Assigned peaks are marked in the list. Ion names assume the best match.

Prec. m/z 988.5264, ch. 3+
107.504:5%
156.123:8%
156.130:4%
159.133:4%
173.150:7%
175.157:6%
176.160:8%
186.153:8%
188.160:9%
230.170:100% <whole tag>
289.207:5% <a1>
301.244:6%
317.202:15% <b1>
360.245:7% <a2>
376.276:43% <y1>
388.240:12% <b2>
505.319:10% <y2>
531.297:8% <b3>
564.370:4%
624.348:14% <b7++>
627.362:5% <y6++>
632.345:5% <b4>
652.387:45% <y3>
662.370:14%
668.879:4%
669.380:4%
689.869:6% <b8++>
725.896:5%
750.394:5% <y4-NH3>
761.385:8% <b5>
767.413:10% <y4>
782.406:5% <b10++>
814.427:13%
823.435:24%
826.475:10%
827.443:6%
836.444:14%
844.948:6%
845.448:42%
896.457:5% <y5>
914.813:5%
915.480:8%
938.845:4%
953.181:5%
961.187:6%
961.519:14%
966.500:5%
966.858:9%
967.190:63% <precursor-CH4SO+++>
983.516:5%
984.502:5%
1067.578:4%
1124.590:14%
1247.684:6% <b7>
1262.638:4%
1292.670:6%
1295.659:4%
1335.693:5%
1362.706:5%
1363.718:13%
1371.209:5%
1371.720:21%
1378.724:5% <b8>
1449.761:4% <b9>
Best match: [+229.1629]-SAE[+14.0157]TEK[+229.1629]EMANM[+15.9949]K[+229.1629]EDFEK[+229.1629]
Match confidence: 90%
Intensity explained: 52%; Order taken from the database: K6-E7

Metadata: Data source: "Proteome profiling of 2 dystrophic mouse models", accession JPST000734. The sample analysed here came from Mus musculus. Proteolysis was carried out with trypsin. Fragmentation was carried out by HCD, with Q Exactive as the instrument.